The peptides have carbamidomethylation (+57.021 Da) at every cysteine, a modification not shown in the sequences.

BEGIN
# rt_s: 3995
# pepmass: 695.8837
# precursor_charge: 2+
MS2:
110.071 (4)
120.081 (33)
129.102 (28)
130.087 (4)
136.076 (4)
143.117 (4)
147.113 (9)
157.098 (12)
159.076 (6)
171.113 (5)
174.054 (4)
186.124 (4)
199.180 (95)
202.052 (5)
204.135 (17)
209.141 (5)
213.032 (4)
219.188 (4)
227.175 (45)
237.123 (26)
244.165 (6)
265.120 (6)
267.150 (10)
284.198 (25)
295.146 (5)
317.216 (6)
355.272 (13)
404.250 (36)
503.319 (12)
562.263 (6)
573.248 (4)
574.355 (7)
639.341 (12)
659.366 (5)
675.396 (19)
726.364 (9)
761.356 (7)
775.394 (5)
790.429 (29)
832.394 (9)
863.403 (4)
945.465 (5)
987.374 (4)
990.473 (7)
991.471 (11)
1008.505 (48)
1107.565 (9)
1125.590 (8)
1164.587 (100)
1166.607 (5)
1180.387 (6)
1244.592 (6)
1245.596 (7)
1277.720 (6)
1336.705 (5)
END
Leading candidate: ILGVW[+31.9898]DTAVSLGK
Est. probability: 90%
Modified residues: dioxidation on W5; Formula: C63H103N15O20; Calculated monoisotopic mass: 1389.7504 Da; Protein's organism: Homo sapiens
Fragment matches: 129.102 y1-H2O | 130.087 y1-NH3 | 143.117 internal LG-CO | 147.113 y1 | 157.098 internal GV | 171.113 internal LG | 186.124 y2-H2O | 199.180 a2 | 204.135 y2 | 227.175 b2 | 284.198 b3 | 317.216 y3 | 404.250 y4 | 503.319 y5 | 574.355 y6 | 639.341 y12++ | 675.396 y7 | 790.429 y8 | 991.471 y9-NH3 | 1008.505 y9 | 1107.565 y10 | 1164.587 y11

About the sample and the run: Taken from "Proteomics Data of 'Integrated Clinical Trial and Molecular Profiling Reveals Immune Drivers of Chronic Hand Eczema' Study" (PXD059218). Material from Homo sapiens was analysed. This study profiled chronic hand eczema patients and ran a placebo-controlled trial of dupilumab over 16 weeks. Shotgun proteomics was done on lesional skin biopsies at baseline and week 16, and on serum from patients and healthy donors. Conditions of this sample: material: skin. The protein sample was treated with trypsin for digestion. Spectra from Orbitrap Exploris 480, fragmentation method HCD.